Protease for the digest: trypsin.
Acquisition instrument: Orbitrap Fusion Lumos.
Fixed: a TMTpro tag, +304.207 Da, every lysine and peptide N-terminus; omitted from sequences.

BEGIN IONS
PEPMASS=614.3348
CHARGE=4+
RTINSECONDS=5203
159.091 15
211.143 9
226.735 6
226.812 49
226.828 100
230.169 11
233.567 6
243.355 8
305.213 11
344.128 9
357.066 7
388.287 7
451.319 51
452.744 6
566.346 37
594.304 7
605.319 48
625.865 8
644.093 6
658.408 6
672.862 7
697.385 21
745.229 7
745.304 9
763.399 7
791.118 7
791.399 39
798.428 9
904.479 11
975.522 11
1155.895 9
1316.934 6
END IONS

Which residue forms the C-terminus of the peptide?
It is lysine (K).

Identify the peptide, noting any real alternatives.
DGQWIATEPLAGLTMDK - 0.99

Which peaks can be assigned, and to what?
Imm-W at 159.091, int PL at 211.143, cleaved tag at 305.213, y1 at 451.319, y2 at 566.346, b3 at 605.319, y3 at 697.385, a4 at 763.399, b4 at 791.399, y4 at 798.428, b5 at 904.479, b6 at 975.522

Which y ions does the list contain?
y1, y2, y3 and y4.

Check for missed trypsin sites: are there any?
It has none.

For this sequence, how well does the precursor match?
Using the theoretical m/z of 614.3353, one obtains an error of -0.8 ppm.

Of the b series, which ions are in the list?
b3, b4, b5 and b6.